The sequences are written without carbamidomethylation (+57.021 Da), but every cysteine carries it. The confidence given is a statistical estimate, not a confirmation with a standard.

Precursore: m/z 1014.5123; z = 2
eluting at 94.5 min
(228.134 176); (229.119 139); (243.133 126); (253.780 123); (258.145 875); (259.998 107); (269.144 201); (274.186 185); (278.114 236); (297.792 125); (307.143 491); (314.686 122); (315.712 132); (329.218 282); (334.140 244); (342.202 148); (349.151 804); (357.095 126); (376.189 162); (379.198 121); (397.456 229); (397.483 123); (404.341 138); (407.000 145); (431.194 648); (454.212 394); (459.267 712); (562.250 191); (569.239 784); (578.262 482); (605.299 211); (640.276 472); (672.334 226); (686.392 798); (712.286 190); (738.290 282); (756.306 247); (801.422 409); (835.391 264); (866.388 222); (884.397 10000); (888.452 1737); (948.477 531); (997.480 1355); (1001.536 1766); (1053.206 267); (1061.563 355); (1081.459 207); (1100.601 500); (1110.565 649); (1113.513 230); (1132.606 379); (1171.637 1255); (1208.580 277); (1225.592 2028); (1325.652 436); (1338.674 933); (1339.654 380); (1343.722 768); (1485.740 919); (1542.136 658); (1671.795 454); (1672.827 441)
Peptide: SLGVGEFLDLIPFADFCK [99%]
Modified residues: only the fixed ones | Elemental formula: C95H142N20O27S | Mass error: +1.3 ppm | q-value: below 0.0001
Ions assigned:
884.40 → y7
1225.59 → y10
997.48 → y8
1338.67 → y11
1485.74 → y12
258.15 → b3
569.24 → y4
1110.57 → y9
431.19 → internal PFAD
307.14 → y2
578.26 → internal PFADF
640.28 → y5
1671.80 → y14
454.21 → y3
738.29 → internal PFADFC
334.14 → internal GEF
672.33 → b7-H2O
866.39 → y7-H2O
376.19 → internal FLD
342.20 → internal LDL
229.12 → internal LD
Looks chimeric with: DWNHGVFLGSIVGSEVTAAVISDQVGQVR/3 at m/z 1014.19, with y2 274.19, y4 459.27, y6 686.39, y7 801.42, y8 888.45, y9 1001.54, y10 1100.60, b10 1113.51, y11 1171.64, y13 1343.72

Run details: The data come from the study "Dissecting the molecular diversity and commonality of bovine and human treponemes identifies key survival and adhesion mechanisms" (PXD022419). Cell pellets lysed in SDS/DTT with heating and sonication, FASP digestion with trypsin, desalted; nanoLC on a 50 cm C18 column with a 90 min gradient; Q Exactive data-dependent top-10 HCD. The peptides result from digestion with trypsin. The spectra were recorded on Q Exactive.